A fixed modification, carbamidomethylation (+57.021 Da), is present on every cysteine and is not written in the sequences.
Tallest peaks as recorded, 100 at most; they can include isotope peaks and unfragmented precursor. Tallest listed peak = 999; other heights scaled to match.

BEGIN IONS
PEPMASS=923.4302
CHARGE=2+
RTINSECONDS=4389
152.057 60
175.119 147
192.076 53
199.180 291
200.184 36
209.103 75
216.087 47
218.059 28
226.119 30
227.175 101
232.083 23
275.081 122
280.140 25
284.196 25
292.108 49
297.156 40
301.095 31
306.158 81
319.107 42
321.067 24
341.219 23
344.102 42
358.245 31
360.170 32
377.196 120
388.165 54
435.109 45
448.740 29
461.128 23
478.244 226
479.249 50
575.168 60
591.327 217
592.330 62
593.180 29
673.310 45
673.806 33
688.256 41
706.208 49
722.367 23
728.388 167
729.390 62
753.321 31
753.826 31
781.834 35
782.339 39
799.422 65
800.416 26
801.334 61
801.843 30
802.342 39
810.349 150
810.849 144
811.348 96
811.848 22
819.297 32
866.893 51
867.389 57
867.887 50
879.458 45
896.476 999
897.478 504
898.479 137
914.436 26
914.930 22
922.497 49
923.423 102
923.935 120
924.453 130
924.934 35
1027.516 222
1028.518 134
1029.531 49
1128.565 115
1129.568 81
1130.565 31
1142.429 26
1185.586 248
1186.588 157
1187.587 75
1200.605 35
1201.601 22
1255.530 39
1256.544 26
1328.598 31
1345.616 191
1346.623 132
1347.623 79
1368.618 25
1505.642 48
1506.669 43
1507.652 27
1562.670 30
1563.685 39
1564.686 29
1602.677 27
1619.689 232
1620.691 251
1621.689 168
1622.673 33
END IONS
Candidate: IIGGCCGTMPAHLTAMR (0.99)
Precursor mass error: -3.2 ppm | Bond coverage: 16 of 16 | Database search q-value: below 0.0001 | From protein: Homocysteine S-methyltransferase family protein (SPO1884, Q5LS84) | Neutral mass: 1844.846 Da
Fragment annotation:
y8 896.476
y8 M+1 897.478
a2 199.180
y15 M+1 1620.691
y11 1185.586
y15 1619.689
y4 478.244
y9 1027.516
y5 591.327
y12 1345.616
y15 M+2 1621.689
y6 728.388
y11 M+1 1186.588
y15 2+ 810.349
y1 175.119
y15 2+ M+1 810.849
y8 M+2 898.479
y9 M+1 1028.518
y12 M+1 1346.623
int. GGC 275.081
y3 377.196
y10 1128.565
b2 227.175
y15 2+ M+2 811.348
y2 306.158
y10 M+1 1129.568
y12 M+2 1347.623
y11 M+2 1187.587
int. AH 209.103
y7 799.422
y5 M+1 592.330
y6 M+1 729.390
b8-H2O 801.334
y16 2+ M+1 867.389
int. IGGC 388.165
y16 2+ 866.893
y16 2+ M+2 867.887
y4 M+1 479.249
y13 1505.642
y8-NH3 879.458
int. GGCC 435.109
y12 2+ 673.310
int. CGT 319.107
y14 2+ M+1 782.339
b12 1255.530
y14 M+1 1563.685
b8-H2O M+1 802.342
a2 M+1 200.184
y14 2+ 781.834
y12 2+ M+1 673.806
y3-NH3 360.170
y13 2+ 753.321
y12-NH3 1328.598
y10 M+2 1130.565
int. CGT-H2O 301.095
y13 2+ M+1 753.826
y14 1562.670
y8 2+ 448.740
y14 M+2 1564.686
int. GC 218.059
y15-NH3 1602.677
b12 M+1 1256.544
parent-H2O 2+ 914.436
b3 284.196
b13 1368.618
int. CC 321.067
b4 341.219
parent-H2O 2+ M+1 914.930
y15 2+ M+3 811.848

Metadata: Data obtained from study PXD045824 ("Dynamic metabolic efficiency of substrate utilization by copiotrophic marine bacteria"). Species in the dataset: Alteromonas macleodii and Ruegeria pomeroyi DSS-3. The sample: strain: DSS-3; material: cells; medium: glucose + acetate. Cleaved with trypsin. MS/MS acquired on Orbitrap Fusion.